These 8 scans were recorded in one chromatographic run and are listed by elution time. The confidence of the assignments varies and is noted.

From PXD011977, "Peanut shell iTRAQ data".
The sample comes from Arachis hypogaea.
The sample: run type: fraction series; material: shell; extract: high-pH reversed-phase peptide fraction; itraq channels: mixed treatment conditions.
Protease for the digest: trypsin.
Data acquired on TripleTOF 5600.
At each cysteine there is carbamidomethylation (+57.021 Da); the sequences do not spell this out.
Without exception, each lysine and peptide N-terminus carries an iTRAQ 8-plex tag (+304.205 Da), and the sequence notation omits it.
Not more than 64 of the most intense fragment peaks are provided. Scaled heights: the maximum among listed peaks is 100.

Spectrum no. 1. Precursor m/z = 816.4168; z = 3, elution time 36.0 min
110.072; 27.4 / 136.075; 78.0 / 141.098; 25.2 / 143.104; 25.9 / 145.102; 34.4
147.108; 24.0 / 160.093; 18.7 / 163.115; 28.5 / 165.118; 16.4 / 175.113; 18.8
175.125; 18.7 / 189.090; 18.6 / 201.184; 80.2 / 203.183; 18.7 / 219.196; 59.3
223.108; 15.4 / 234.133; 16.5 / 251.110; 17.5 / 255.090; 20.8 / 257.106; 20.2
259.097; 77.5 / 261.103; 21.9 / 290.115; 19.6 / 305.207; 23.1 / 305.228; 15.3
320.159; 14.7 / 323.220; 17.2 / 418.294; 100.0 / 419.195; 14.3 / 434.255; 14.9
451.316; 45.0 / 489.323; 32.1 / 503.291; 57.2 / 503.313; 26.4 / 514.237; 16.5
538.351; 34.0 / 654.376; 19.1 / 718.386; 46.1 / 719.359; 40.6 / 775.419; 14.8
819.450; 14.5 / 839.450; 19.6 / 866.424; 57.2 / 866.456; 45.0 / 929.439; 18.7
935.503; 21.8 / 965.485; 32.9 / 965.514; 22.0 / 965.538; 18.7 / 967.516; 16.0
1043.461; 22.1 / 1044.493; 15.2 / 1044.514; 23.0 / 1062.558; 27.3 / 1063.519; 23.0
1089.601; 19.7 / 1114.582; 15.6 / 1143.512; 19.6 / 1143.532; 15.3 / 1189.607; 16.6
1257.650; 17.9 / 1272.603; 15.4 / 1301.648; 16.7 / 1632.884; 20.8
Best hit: IANDTNAGLGSYVFTN(deam)SIQR via the M+1 peak (toss-up) / IANDTN(deam)AGLGSYVFTN(deam)SIQR (long shot)
Assigned peaks for the first candidate: 418.294 -> b_1+, 136.075 -> Imm-Y, 503.291 -> y_4+, 866.424 -> y_7+, 718.386 -> b_4+, 719.359 -> y_6+, 489.323 -> b_2+, 1044.514 -> b_8-NH3+, 965.514 -> y_8+, 1301.648 -> b_11-NH3+, 1272.603 -> y_11+, 819.450 -> b_5+

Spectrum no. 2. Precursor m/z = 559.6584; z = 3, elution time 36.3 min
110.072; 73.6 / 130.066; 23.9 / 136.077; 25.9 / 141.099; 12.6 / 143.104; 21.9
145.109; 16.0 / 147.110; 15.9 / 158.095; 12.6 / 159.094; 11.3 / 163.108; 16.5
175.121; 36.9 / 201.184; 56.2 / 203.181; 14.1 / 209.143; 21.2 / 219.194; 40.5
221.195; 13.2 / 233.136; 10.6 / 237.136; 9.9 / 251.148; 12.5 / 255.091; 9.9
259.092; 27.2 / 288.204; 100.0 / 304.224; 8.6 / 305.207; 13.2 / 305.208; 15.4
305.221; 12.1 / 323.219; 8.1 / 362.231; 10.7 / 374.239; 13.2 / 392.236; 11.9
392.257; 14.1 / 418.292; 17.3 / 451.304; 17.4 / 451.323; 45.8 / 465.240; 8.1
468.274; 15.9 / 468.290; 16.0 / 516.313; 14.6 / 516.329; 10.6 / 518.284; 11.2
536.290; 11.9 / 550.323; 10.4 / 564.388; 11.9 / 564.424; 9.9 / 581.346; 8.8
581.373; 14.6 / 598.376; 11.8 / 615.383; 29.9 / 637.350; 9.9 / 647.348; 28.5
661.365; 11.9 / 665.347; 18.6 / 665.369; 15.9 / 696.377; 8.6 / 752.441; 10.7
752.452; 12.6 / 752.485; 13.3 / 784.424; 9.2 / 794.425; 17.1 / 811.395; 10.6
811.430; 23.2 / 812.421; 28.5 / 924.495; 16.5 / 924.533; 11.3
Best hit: YLN(deam)DLHVLDLR via the M+1 peak (very likely) / YLNDLHVLDLR via the M+2 peak (long shot)
Elemental formula: C69[13C]7H122N19[15N]O22
Monoisotopic mass: 1674.9248 Da
Intensity explained: 30%
Assigned peaks for the first candidate: 288.204 -> y_2+, 110.072 -> Imm-H, 175.121 -> y_1+, 615.383 -> y_5+, 136.077 -> Imm-Y, 924.495 -> b_5+, 468.274 -> b_1+, 516.313 -> y_4+, 158.095 -> y_1-NH3+, 752.441 -> y_6+, 637.350 -> b_8++, 696.377 -> b_3+

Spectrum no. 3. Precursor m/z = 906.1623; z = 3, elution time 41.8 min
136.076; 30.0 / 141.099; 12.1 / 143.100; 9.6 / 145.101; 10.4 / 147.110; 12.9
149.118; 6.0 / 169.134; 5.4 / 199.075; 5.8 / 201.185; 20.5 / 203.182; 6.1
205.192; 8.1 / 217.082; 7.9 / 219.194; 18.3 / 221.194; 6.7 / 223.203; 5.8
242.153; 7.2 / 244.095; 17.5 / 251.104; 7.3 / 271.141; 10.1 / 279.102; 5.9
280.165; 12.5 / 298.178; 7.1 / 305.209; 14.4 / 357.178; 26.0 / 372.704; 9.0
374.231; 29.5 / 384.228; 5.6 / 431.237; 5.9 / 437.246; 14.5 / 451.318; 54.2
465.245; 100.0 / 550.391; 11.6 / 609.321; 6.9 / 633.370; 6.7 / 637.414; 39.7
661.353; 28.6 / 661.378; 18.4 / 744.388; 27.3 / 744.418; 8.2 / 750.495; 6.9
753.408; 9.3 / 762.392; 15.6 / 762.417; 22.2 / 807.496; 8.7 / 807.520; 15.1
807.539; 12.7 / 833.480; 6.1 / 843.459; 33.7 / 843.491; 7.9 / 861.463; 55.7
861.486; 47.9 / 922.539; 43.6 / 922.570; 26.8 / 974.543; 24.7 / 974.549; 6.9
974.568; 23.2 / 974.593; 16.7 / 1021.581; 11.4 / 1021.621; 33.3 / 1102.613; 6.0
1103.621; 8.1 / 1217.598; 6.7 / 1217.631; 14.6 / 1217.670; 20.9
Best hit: CPVTVLQDYSEVVN(deam)GISVK (near certain)
Elemental formula: C106[13C]14H198N28[15N]2O38S
Monoisotopic mass: 2715.4614 Da
Mass error: +1.3 ppm
Intensity explained: 58%
Assigned peaks: 465.245 -> b_1+, 451.318 -> y_1+, 861.486 -> b_5+, 922.539 -> y_6+, 637.414 -> y_3+, 843.459 -> b_5-H2O+, 1021.621 -> y_7+, 136.076 -> Imm-Y, 661.353 -> b_3+, 744.388 -> b_4-H2O+, 357.178 -> int(LQD), 974.568 -> b_6+, 762.417 -> b_4+, 807.520 -> y_5+, 1217.631 -> b_8+, 437.246 -> a_1+, 305.209 -> whole tag, 280.165 -> int(PVT-H2O), 550.391 -> y_2+, 1103.621 -> b_7+ iso1, 217.082 -> int(SE), 251.104 -> int(YS), 298.178 -> int(PVT), 750.495 -> y_4+, 633.370 -> a_3+, 833.480 -> a_5+, 1102.613 -> b_7+

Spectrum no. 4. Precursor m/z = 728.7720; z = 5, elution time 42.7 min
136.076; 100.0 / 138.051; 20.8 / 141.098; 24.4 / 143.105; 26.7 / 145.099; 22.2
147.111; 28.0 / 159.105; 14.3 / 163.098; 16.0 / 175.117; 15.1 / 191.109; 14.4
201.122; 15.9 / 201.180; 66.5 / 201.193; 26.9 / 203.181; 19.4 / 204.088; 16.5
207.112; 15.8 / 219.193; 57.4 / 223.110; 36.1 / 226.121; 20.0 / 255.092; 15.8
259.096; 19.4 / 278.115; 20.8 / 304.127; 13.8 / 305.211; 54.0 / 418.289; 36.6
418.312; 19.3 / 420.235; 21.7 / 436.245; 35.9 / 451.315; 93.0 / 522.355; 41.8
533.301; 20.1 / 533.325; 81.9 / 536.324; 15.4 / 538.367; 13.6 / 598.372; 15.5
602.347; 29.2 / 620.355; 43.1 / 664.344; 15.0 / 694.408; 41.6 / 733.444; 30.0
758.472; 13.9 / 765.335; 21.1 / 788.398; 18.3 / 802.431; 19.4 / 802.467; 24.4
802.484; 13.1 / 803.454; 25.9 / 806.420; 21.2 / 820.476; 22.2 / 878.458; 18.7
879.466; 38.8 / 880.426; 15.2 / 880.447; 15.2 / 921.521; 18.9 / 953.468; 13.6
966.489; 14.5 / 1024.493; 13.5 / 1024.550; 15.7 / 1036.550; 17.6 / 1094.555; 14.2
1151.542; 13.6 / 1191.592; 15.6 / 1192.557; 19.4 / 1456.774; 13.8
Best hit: LDSLSFSYNNFEQDDERNLILQGDAK (very likely)
Elemental formula: C145[13C]14H247N41[15N]2O54
Monoisotopic mass: 3638.8314 Da
Mass error: -2.1 ppm
Intensity explained: 38%
Specificity: one end was not made by the enzyme
Assigned peaks: 136.076 -> Imm-Y, 451.315 -> y_1+, 533.325 -> b_2+, 305.211 -> whole tag, 620.355 -> b_3+, 522.355 -> y_2+, 694.408 -> y_4+, 418.289 -> b_1+, 733.444 -> b_4+, 602.347 -> b_3-H2O+, 802.467 -> b_5-H2O+, 820.476 -> b_5+, 1036.550 -> b_7-H2O+, 1024.550 -> y_15++

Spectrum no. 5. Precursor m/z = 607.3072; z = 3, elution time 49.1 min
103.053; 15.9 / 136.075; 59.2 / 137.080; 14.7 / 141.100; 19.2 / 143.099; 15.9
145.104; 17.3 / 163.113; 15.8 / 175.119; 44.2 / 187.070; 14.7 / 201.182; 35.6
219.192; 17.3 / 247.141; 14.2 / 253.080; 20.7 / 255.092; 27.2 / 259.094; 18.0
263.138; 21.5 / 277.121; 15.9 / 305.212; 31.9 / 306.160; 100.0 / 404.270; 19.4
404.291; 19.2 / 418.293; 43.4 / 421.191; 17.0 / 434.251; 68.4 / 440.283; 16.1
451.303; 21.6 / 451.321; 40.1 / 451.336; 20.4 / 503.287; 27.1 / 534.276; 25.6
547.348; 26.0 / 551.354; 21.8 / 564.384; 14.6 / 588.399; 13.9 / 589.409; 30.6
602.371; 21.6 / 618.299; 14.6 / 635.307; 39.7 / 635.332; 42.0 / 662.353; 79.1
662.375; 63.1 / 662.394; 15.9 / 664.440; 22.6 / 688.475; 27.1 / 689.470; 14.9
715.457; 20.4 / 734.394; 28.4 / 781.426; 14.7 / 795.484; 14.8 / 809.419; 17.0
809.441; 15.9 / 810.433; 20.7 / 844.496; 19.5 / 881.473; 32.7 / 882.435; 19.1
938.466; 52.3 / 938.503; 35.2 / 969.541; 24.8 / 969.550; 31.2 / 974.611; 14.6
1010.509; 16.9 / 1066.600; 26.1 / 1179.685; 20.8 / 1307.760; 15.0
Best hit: ELDFEFVTIDMR via the M+1 peak (near certain)
Elemental formula: C75[13C]7H127N18[15N]O25S
Monoisotopic mass: 1817.9176 Da
Intensity explained: 32%
Assigned peaks: 306.160 -> y_2+, 434.251 -> b_1+, 662.375 -> b_3+, 938.466 -> b_5+, 175.119 -> y_1+, 635.307 -> y_5+, 881.473 -> y_7+, 734.394 -> y_6+, 547.348 -> b_2+, 534.276 -> y_4+, 421.191 -> y_3+, 1010.509 -> y_8+, 809.441 -> b_4+, 618.299 -> y_5-NH3+

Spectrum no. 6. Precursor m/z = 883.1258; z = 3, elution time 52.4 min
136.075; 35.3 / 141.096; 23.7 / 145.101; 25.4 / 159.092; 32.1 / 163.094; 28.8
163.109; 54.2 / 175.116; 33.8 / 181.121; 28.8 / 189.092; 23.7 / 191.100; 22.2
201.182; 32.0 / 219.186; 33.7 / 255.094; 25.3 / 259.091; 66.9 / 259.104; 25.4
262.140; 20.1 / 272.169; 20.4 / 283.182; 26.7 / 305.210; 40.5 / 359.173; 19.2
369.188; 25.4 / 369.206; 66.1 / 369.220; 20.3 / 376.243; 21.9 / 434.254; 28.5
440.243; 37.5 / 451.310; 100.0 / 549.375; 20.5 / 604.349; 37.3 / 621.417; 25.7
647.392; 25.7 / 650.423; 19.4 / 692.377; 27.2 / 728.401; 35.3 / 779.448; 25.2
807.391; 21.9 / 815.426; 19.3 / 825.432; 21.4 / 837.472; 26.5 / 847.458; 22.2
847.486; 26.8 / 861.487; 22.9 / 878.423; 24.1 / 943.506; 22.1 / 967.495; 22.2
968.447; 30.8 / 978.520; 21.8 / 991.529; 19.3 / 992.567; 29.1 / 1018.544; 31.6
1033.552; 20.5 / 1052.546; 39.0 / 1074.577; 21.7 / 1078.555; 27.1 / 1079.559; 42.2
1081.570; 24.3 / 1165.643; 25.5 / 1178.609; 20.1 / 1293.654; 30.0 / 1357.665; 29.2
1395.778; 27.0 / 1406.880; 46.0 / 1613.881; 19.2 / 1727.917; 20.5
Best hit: VFVEESGISDSLSAEQFLVER via the M+2 peak (likely)
Assigned peaks: 1079.559 -> y_9+ iso1, 1052.546 -> b_7+, 175.116 -> y_1+, 1078.555 -> y_9+, 1165.643 -> b_8+, 779.448 -> b_4+, 650.423 -> b_3+, 991.529 -> y_8+

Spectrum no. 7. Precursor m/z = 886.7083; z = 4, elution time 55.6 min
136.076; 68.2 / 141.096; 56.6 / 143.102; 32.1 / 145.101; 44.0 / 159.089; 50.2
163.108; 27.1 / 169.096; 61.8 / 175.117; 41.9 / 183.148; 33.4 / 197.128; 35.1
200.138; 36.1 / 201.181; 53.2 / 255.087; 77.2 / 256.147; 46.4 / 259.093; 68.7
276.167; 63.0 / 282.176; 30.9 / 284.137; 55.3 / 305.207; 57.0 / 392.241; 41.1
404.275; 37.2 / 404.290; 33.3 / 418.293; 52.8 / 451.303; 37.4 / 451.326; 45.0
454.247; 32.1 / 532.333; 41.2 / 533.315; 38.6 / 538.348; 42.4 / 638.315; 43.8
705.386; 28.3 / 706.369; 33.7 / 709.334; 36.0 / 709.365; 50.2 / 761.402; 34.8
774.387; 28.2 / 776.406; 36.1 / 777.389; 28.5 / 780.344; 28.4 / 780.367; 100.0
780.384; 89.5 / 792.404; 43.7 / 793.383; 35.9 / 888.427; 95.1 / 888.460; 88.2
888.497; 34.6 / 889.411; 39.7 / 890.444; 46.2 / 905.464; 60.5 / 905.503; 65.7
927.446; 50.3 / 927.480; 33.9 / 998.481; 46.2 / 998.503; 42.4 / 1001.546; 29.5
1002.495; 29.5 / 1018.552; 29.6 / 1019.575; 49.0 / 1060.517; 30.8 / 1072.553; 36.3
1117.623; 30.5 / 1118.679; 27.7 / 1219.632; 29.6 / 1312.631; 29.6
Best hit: SMDAAFAPAIASNIPWVAILGNHDQEGSLSR via the M+1 peak (toss-up) / SMDAAFAPAIASN(deam)IPWVAILGNHDQEGSLSR (long shot)
Assigned peaks for the first candidate: 780.384 -> b_5+, 305.207 -> whole tag, 927.446 -> b_6+, 159.089 -> Imm-W, 998.481 -> b_7+, 638.315 -> b_3+, 175.117 -> y_1+, 392.241 -> b_1+, 709.334 -> b_4+, 1312.631 -> y_12+

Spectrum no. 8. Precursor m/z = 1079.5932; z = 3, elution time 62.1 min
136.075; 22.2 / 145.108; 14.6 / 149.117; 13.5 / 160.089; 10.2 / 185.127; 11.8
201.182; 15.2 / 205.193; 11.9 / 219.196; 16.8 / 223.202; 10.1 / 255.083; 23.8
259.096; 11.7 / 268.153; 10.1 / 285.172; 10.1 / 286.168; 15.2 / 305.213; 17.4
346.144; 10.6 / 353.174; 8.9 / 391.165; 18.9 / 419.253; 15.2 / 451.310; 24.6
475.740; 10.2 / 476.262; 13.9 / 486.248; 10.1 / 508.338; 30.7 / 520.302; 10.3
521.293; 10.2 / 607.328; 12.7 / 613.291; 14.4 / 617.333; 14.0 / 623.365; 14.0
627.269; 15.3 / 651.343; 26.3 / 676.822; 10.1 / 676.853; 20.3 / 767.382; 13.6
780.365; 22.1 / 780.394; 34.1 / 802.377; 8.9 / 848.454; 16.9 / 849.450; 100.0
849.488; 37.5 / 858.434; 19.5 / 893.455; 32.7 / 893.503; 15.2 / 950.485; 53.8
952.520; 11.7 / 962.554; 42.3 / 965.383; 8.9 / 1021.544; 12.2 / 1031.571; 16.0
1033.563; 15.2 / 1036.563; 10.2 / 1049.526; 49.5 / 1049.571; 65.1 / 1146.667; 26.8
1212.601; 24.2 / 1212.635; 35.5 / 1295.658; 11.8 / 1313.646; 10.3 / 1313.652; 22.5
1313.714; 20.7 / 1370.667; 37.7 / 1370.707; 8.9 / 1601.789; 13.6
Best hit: NTMEIGVYTGYSLLATALALPEDGK via the M+1 peak (near certain)
Elemental formula: C131[13C]14H235N33[15N]2O45S
Monoisotopic mass: 3234.7307 Da
Intensity explained: 48%
Assigned peaks: 849.450 -> y_5+, 1049.571 -> b_7+, 950.485 -> b_6+, 962.554 -> y_6+, 1212.635 -> b_8+, 780.394 -> b_4+, 893.455 -> b_5+, 508.338 -> y_2+, 1146.667 -> y_8+, 651.343 -> b_3+, 451.310 -> y_1+, 1313.652 -> b_9+, 136.075 -> Imm-Y, 305.213 -> whole tag, 419.253 -> b_1+, 1033.563 -> y_7+, 623.365 -> y_3+, 1295.658 -> b_9-H2O+, 185.127 -> int(LA), 520.302 -> b_2+, 1370.707 -> b_10+